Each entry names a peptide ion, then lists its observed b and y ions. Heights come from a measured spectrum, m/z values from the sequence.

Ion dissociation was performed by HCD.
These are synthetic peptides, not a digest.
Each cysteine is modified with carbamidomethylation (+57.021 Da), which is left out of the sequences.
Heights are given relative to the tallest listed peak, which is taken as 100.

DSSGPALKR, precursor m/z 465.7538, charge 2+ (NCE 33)
(175.119 100%) = y1
(203.066 20%) = b2
(292.698 68%) = y5^2
(303.214 32%) = y2
(321.208 40%) = y6^2
(364.724 31%) = y7^2
(408.240 25%) = y8^2
(487.335 28%) = y4
(584.388 84%) = y5
(641.409 66%) = y6
(728.441 61%) = y7

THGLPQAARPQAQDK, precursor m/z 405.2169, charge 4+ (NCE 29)
(147.113 21%) = y1
(239.114 20%) = b2
(253.640 7%) = b5^2
(262.140 11%) = y2
(296.135 46%) = b3
(317.669 2%) = b6^2
(343.677 2%) = y6^2
(353.188 1%) = b7^2
(390.198 2%) = y3
(403.883 7%) = y11^3
(409.219 89%) = b4
(410.223 22%) = b12^3
(421.728 2%) = y7^2
(457.246 27%) = y8^2
(461.235 6%) = y4
(492.765 100%) = y9^2
(506.271 10%) = y14^3
(506.272 10%) = b5
(556.794 17%) = y10^2
(605.320 2%) = y11^2
(634.331 6%) = b6
(686.347 8%) = y6

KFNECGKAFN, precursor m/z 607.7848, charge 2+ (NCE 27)
(133.061 46%) = y1
(276.171 15%) = b2
(280.129 34%) = y2
(468.224 28%) = b8^2
(519.256 19%) = b4
(536.283 10%) = y5
(541.758 100%) = b9^2
(679.287 19%) = b5
(696.313 29%) = y6
(736.308 10%) = b6
(825.356 13%) = y7
(864.403 33%) = b7
(935.440 31%) = b8
(939.399 27%) = y8
(1082.509 10%) = b9
(1086.467 31%) = y9

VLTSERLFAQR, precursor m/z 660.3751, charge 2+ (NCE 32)
(175.119 100%) = y1
(213.160 66%) = b2
(303.178 9%) = y2
(314.207 14%) = b3
(374.215 18%) = y3
(395.738 55%) = y6^2
(460.259 6%) = y7^2
(503.775 9%) = y8^2
(521.283 22%) = y4
(554.299 16%) = y9^2
(610.841 12%) = y10^2
(634.367 40%) = y5
(686.383 17%) = b6
(790.468 4%) = y6
(799.467 6%) = b7
(1017.573 23%) = b9
(1107.591 6%) = y9
(1145.631 58%) = b10

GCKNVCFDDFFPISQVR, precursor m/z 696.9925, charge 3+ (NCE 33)
(175.119 8%) = y1
(218.059 1%) = b2
(274.187 2%) = y2
(346.154 1%) = b3
(350.211 24%) = y6^2
(360.152 1%) = b6^2
(402.246 2%) = y3
(423.745 4%) = y7^2
(460.197 2%) = b4
(489.278 22%) = y4
(548.713 2%) = b9^2
(559.266 5%) = b5
(602.362 12%) = y5
(699.415 100%) = y6
(719.296 3%) = b6
(846.483 13%) = y7
(866.365 2%) = b7
(981.392 2%) = b8
(993.552 3%) = y8
(1096.419 5%) = b9
(1243.487 4%) = b10
(1390.555 2%) = b11

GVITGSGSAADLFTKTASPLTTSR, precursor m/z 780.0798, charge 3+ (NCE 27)
(157.097 10%) = b2
(175.119 1%) = y1
(262.151 1%) = y2
(270.181 19%) = b3
(337.695 2%) = y6^2
(363.199 2%) = y3
(371.229 17%) = b4
(381.211 2%) = y7^2
(428.250 3%) = b5
(464.246 2%) = y4
(515.282 2%) = b6
(531.301 1%) = y10^2
(572.304 1%) = b7
(581.825 2%) = y11^2
(655.359 2%) = y12^2
(674.383 12%) = y6
(711.901 5%) = y13^2
(761.415 14%) = y7
(769.415 3%) = y14^2
(804.933 8%) = y15^2
(832.452 8%) = y8
(840.452 8%) = y16^2
(883.968 11%) = y17^2
(912.479 29%) = y18^2
(933.500 15%) = y9
(955.995 28%) = y19^2
(984.505 88%) = y20^2
(1035.029 100%) = y21^2
(1061.595 6%) = y10
(1082.560 2%) = b23^2
(1091.571 14%) = y22^2
(1162.643 8%) = y11
(1309.711 6%) = y12
(1422.795 3%) = y13
(1537.822 1%) = y14
(1608.859 1%) = y15
(1664.849 1%) = b18

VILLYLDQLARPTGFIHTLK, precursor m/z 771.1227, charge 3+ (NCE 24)
(147.113 3%) = y1
(213.160 48%) = b2
(326.244 42%) = b3
(439.328 15%) = b4
(507.293 4%) = y9^2
(585.343 14%) = y10^2
(602.391 8%) = b5
(620.862 7%) = y11^2
(649.895 5%) = b11^2
(741.433 9%) = y13^2
(798.946 23%) = y14^2
(855.489 45%) = y15^2
(937.020 99%) = y16^2
(993.562 66%) = y17^2
(1013.578 12%) = y9
(1050.104 100%) = y18^2
(1106.646 4%) = y19^2

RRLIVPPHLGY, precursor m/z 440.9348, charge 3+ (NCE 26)
(182.081 9%) = y1
(213.650 1%) = b3^2
(239.103 9%) = y2
(270.192 1%) = b4^2
(319.727 7%) = b5^2
(342.179 1%) = y6^2
(352.187 7%) = y3
(368.253 6%) = b6^2
(416.779 28%) = b7^2
(485.309 100%) = b8^2
(489.246 1%) = y4
(541.851 7%) = b9^2
(570.362 4%) = b10^2
(586.298 1%) = y5
(638.446 1%) = b5
(683.351 3%) = y6
(782.420 1%) = y7
(832.552 1%) = b7